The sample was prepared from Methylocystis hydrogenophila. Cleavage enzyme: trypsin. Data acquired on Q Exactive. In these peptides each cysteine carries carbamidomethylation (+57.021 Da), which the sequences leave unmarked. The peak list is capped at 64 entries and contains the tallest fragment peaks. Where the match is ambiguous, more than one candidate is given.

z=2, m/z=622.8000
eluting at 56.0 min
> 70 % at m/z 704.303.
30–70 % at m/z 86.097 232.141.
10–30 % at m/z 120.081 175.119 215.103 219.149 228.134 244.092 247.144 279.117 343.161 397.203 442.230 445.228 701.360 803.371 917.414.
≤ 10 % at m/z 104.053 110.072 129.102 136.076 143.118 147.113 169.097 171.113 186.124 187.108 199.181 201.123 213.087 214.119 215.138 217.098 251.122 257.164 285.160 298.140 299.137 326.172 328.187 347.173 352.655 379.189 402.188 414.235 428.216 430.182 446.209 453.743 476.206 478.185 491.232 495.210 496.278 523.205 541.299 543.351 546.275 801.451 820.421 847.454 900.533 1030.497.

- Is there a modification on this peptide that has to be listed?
  Nope.

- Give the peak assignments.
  {"175.119": "y1+ +R", "232.141": "y2+ +G", "476.206": "y4+ +ED", "704.303": "y6+ +PM", "352.655": "y6++", "803.371": "y7+ +V", "402.188": "y7++", "917.414": "y8+ +N", "1030.497": "y9+ +L", "215.103": "b2+ +VD", "328.187": "b3+ +L", "442.230": "b4+ +N", "541.299": "b5+ +V", "187.108": "a2+", "414.235": "a4+", "186.124": "internal-NV-CO", "214.119": "internal-NV", "228.134": "internal-LN", "343.161": "internal-DLN", "86.097": "imm L/I", "104.053": "imm M"}

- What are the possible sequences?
  VDLNVPMEDGR [secure, 99%]

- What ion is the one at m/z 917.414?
  Ion y8+ is the peak at m/z 917.414: the last 8 residues (NVPMEDGR), charge 1+.